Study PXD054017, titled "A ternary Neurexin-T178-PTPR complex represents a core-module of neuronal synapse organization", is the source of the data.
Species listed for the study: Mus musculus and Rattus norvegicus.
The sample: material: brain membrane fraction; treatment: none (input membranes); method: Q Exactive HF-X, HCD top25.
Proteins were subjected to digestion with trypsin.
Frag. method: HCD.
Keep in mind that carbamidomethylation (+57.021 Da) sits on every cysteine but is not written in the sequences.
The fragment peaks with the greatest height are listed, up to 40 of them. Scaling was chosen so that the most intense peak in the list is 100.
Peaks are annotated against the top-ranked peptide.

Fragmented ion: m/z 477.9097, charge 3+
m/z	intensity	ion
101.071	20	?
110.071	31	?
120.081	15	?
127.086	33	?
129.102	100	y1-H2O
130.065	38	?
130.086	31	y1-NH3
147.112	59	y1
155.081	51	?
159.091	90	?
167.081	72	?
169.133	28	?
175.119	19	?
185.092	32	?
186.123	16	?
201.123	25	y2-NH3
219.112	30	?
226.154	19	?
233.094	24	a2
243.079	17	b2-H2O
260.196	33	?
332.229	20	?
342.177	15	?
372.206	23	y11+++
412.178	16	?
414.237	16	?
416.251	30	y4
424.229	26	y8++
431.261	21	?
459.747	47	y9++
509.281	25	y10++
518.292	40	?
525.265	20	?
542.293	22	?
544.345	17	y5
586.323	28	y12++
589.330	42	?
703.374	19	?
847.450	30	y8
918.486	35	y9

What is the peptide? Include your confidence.
EMGPVASTDKPTAK - 0.99